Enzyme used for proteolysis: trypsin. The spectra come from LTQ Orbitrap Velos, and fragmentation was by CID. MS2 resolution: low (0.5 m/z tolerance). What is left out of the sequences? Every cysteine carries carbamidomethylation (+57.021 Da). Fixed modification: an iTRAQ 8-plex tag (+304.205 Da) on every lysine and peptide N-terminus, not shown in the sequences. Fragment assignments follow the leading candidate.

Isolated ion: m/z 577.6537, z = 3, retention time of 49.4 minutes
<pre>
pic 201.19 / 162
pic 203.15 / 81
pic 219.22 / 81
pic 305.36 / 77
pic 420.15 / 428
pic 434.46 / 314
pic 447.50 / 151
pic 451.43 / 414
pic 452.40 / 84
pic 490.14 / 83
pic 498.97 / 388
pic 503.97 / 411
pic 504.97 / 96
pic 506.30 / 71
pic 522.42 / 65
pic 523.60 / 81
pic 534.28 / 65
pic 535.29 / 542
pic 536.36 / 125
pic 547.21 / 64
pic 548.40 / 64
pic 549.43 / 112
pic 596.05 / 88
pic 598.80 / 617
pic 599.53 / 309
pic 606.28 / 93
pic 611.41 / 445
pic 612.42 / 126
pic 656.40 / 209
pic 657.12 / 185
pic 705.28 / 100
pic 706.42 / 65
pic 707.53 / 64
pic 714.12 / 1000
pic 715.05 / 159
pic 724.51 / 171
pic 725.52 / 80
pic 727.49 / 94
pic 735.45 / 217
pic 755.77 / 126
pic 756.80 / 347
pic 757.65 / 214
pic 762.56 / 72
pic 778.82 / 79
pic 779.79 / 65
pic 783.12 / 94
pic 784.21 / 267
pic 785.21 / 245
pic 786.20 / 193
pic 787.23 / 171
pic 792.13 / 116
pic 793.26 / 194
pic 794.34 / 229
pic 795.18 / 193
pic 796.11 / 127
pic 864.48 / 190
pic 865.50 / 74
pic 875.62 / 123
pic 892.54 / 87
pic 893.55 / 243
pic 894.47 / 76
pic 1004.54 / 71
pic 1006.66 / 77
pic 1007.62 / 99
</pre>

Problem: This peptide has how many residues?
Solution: It has 9 residues.

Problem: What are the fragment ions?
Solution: y_4(2+) = 434.46 | y_5(2+) +E = 498.97 | y_7(2+) +AE = 598.80 | y_8(2+) +D = 656.40 | b_1 +D = 420.15 | b_2 +D = 535.29 | b_3 +A = 606.28 | b_4 +E = 735.45 | b_5 +E = 864.48 | b_6(2+) +F = 506.30 | b_2 13C = 536.36 | b_5 13C = 865.50

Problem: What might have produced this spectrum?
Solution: DDAEEFLKR
Estimated probability: 0.98

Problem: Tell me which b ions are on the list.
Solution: b1, b2, b3, b4, b5 and b6.